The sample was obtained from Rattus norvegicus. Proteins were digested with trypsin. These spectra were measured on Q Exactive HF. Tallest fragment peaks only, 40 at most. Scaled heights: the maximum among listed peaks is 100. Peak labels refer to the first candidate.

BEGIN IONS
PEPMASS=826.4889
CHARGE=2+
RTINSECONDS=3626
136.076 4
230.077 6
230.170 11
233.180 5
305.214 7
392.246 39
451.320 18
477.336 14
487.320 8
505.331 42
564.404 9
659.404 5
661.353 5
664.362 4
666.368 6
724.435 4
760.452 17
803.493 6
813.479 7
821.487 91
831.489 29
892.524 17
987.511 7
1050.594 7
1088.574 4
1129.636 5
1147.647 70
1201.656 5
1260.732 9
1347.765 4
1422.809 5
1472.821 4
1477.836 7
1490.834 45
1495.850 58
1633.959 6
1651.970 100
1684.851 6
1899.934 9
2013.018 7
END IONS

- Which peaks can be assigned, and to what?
  305.214 → cleaved tag
392.246 → b1+
451.320 → y1+
477.336 → a2+
487.320 → b2-H2O+
505.331 → b2+
564.404 → y2+
659.404 → b4+
724.435 → y3+
760.452 → b5+
803.493 → a6+
813.479 → b6-H2O+
821.487 → y4+
831.489 → b6+
892.524 → y5+
1050.594 → y7+
1088.574 → b8+
1129.636 → y8-H2O+
1147.647 → y8+
1201.656 → b9+
1260.732 → y9+
1651.970 → parent+

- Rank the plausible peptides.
  (tmtpro)-SLPGTAPC(cam)LK(tmtpro)
ID confidence: 99%
Other candidates: n/a

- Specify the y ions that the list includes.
  y1, y2, y3, y4, y5, y7, y8 and y9.